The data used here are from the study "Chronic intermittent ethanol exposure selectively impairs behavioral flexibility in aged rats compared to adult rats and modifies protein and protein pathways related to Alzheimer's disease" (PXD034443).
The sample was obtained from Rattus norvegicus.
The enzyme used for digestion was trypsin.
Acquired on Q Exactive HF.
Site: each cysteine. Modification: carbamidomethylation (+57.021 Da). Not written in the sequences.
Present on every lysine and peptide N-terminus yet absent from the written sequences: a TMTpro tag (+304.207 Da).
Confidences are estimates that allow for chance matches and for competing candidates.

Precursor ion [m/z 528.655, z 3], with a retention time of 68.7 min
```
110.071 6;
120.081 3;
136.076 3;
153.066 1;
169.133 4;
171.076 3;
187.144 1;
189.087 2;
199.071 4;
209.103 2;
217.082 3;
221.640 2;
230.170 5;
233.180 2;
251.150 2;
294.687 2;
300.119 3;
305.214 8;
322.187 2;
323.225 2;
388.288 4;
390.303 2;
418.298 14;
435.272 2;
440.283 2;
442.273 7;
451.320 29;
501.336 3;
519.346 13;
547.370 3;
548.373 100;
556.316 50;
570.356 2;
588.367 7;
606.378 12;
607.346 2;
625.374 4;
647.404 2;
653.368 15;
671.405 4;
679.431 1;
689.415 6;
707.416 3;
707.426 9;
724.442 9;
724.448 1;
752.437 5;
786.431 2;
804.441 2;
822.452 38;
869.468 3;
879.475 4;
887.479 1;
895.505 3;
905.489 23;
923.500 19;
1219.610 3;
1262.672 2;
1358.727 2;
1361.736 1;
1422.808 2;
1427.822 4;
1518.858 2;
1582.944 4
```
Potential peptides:
  LTSTDTLPK | 0.99
Mods: only the fixed ones; Elemental formula: C58[13C]14H124N12[15N]4O22; Calculated mass: 1582.9427 Da; Intensity explained: 62%; Backbone bonds with an ion: 8 of 8; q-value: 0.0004; Protein: Protein 4.1 (Epb41, A6ISR5); Position in protein: 508-516
Interpreted peaks:
ion	m/z
int(TS-H2O)	171.076
int(TS)	189.087
int(TD-H2O)	199.071
int(TD)	217.082
intact tag	305.214
a1	390.303
b1	418.298
y1	451.320
b2-H2O	501.336
b2	519.346
y2	548.373
b3-H2O	588.367
b3	606.378
a4	679.431
b4-H2O	689.415
b4	707.426
b5-H2O	804.441
b5	822.452
a6	895.505
b6-H2O	905.489
b6	923.500